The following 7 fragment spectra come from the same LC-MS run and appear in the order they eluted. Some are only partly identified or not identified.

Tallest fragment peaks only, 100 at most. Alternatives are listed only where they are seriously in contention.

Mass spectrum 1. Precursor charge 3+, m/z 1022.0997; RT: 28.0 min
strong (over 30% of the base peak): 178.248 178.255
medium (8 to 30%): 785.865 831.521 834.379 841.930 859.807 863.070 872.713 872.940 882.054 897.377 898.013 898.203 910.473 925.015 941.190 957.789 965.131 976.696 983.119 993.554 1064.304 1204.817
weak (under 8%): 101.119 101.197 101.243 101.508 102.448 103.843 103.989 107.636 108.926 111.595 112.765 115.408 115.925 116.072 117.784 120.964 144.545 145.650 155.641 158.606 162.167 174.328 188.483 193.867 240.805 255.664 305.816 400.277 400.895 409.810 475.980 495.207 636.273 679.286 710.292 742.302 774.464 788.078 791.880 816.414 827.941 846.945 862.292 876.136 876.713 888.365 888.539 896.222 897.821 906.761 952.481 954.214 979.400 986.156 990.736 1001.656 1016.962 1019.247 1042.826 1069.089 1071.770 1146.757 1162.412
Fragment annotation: none
Suggested sequence: unassigned
Measured neutral mass: 3063.277 Da

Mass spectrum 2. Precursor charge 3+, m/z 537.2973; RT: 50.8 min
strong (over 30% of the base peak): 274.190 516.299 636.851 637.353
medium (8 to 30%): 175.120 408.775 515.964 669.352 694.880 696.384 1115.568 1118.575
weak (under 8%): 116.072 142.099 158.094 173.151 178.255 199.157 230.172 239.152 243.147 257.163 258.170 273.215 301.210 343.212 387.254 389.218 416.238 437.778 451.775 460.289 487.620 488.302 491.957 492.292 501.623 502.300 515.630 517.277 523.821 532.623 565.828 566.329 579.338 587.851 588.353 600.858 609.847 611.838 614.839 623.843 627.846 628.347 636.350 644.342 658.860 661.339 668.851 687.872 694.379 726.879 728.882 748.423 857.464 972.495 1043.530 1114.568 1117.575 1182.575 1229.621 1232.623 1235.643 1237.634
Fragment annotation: 175.120 (y1 +R), 274.190 (y2 +V), 389.218 (y3 +D), 301.210 (b1 +[TMT6plex]-A), 416.238 (b2 +D), 387.254 (b3++ +K[TMT6plex]), 451.775 (b4++ +E), 502.300 (b5++ +T), 668.851 (b8++ +AM[Oxidation]D), 158.094 (y1-NH3), 257.163 (y2-NH3), 644.342 (y6-CH4SO), 273.215 (a1), 515.964 (prec-CH4SO+++), 230.172 (cleaved tag), 669.352 (b8++ isotope)
Suggested sequence: [TMT6plex]-ADK[TMT6plex]ETAM[Oxidation]DVR
Reliability: fairly high
Not ruled out: none in contention
Mods: a TMT 6/10/11-plex tag on the N-terminus, a TMT 6/10/11-plex tag on K3 and oxidation on M7
Monoisotopic mass: 1608.8547 Da
Measured neutral mass: 1608.870 Da

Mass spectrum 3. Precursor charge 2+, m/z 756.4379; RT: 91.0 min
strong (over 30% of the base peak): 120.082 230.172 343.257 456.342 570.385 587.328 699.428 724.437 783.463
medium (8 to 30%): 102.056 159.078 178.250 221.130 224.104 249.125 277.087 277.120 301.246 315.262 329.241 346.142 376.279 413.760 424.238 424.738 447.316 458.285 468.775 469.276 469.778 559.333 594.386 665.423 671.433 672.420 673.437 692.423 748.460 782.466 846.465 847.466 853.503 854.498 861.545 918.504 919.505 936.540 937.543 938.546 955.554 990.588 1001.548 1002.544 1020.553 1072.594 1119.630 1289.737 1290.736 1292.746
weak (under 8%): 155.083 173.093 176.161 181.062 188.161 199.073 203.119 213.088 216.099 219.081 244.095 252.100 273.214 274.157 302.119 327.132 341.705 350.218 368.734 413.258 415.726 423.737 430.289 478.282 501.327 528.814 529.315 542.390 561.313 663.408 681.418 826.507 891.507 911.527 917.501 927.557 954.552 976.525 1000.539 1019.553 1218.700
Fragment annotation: 376.279 (y1 +K[TMT6plex]), 447.316 (y2 +A), 594.386 (y3 +F), 665.423 (y4 +A), 329.241 (b1 +[TMT6plex]-V), 458.285 (b2 +E), 587.328 (b3 +E), 748.460 (y5-CH4SO), 861.545 (y6-CH4SO), 990.588 (y7-CH4SO), 1119.630 (y8-CH4SO), 1072.594 (b8-CH4SO), 301.246 (a1), 430.289 (a2), 559.333 (a3), 724.437 (prec-CH4SO++), 102.056 (Imm-E), 120.082 (Imm-F), 230.172 (cleaved tag)
Suggested sequence: [TMT6plex]-VEEIM[Oxidation]AFAK[TMT6plex]
Reliability: fairly high
Not ruled out: none in contention
Mods: a TMT 6/10/11-plex tag on the N-terminus, oxidation on M5 and a TMT 6/10/11-plex tag on K9
Monoisotopic mass: 1510.8471 Da
Measured neutral mass: 1510.861 Da

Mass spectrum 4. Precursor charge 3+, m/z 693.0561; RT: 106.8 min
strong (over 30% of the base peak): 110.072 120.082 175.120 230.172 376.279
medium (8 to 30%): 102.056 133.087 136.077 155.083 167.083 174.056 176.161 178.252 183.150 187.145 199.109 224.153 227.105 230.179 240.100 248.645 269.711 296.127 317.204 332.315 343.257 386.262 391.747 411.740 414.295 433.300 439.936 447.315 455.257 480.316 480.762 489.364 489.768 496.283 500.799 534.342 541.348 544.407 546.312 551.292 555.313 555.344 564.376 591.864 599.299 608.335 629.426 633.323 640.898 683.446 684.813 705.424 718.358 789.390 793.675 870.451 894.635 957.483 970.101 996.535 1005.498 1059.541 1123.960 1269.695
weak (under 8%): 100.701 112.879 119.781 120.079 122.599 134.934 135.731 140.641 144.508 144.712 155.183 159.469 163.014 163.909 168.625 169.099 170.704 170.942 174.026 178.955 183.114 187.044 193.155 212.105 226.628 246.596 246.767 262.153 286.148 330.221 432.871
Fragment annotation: none
Suggested sequence: not identified
Measured neutral mass: 2076.146 Da

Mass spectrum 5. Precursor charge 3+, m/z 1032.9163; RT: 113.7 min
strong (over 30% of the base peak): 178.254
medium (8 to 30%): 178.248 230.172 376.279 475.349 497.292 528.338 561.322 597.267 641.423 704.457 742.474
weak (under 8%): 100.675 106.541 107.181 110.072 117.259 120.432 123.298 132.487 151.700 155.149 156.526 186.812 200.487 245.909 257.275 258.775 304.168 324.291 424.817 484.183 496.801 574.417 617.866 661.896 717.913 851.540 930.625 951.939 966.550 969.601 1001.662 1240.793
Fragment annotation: 376.279 (y1 +K[TMT6plex]), 704.457 (y5), 966.550 (y7 +FD), 528.338 (b3 +[TMT6plex]-NIA), 641.423 (b4 +I), 742.474 (b5 +T), 497.292 (b7++ +HN), 561.322 (b8++ +Q), 617.866 (b9++ +L), 110.072 (Imm-H), 230.172 (cleaved tag)
Suggested sequence: [TMT6plex]-NIAITHNQLAQALDEGVLFDGSAIK[TMT6plex]
Reliability: fairly high
Not ruled out: none in contention
Mods: a TMT 6/10/11-plex tag on the N-terminus and a TMT 6/10/11-plex tag on K25
Monoisotopic mass: 3095.7021 Da
Measured neutral mass: 3095.727 Da

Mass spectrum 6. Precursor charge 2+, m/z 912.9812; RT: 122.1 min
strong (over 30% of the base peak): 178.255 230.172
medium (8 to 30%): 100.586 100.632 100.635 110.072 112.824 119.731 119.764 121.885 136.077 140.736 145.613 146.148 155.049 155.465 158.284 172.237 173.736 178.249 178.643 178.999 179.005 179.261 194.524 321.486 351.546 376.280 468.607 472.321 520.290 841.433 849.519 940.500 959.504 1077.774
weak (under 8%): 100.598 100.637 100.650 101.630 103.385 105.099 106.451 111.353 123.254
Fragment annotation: none
Suggested sequence: no peptide assigned
Measured neutral mass: 1823.948 Da

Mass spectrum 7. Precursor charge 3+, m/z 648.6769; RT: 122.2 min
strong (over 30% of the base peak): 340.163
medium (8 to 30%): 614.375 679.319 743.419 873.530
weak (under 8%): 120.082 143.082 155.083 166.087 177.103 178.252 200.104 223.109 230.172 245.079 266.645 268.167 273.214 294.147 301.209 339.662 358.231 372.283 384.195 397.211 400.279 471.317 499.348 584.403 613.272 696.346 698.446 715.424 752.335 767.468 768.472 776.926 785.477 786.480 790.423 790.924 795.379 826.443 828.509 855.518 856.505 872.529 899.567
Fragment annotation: none
Suggested sequence: none found
Measured neutral mass: 1943.009 Da

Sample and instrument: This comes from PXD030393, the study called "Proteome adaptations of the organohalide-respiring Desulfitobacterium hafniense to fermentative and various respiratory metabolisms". Taxon: Desulfitobacterium hafniense DCB-2. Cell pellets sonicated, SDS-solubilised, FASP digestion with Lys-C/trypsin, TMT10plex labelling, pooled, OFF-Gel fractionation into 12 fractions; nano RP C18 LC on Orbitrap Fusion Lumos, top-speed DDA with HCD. Sample conditions: strain: DCB-2; material: cells; extract: OFF-Gel peptide fraction; fraction: 02. Protease used: trypsin. MS2 spectra: HCD, acquired on Orbitrap Fusion Lumos.